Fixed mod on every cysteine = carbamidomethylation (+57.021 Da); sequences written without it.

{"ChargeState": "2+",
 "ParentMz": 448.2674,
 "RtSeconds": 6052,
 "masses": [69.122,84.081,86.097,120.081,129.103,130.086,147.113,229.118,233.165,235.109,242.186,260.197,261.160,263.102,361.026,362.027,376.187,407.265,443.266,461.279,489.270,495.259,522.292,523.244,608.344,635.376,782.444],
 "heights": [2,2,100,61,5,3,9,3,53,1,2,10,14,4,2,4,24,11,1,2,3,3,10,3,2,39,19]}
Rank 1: LFLDFLK [0.99]
Mods: none
Error: -1.4 ppm
Matched intensity: 96%
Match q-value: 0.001
Stretches of unproven order: none
Peak annotations: 84.081 -> imm K-NH3; 86.097 -> imm L/I; 120.081 -> imm F; 129.103 -> y1-H2O; 130.086 -> y1-NH3; 147.113 -> y1; 229.118 -> internal-LD; 233.165 -> a2; 235.109 -> internal-DF-CO; 242.186 -> y2-H2O; 260.197 -> y2; 261.160 -> b2; 263.102 -> internal-DF; 376.187 -> internal-FLD; 407.265 -> y3; 461.279 -> a4; 489.270 -> b4; 522.292 -> y4; 635.376 -> y5; 782.444 -> y6

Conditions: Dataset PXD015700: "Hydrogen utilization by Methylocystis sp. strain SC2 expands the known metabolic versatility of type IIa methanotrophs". The sample under study is from Methylocystis hydrogenophila. Recorded for this sample: strain: SC2; material: cells. Digestion was done with trypsin. Instrument = Q Exactive.